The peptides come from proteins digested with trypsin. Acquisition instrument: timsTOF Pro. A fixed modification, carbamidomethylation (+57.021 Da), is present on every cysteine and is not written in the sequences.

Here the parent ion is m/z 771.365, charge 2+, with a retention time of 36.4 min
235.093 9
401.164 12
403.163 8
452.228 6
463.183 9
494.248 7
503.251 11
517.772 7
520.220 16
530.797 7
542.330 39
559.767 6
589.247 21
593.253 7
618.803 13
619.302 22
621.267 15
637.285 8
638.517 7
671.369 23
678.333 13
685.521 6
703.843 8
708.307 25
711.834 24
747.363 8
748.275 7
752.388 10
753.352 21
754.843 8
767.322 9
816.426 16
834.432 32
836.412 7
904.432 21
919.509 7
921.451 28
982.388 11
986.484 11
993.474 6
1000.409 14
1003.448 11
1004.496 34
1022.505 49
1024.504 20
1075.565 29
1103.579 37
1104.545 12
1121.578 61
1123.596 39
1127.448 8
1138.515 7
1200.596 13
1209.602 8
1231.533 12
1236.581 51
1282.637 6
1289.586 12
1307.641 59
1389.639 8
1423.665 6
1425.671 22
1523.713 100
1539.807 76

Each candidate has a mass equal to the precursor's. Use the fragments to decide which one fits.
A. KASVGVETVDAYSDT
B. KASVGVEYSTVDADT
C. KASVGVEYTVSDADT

It is B, KASVGVEYSTVDADT. The b and y ion matches total 6 for A, 14 for B and 11 for C.

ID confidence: secure
Fragment ions: 1121.578 [b11], 1307.641 [b13], 1236.581 [b12], 1022.505 [b10], 542.330 [b6], 1103.579 [b11-H2O], 1004.496 [b10-H2O], 834.432 [b8], 921.451 [b9], 708.307 [y7], 711.834 [b14^2], 671.369 [b7], 904.432 [b9-NH3], 520.220 [y5], 816.426 [b8-H2O], 621.267 [y6], 1000.409 [y9], 618.803 [b12^2], 1104.545 [b11-NH3], 401.164 [VDAD internal], 982.388 [y9-H2O], 503.251 [b10-NH3^2], 235.093 [y2], 452.228 [b9-H2O^2]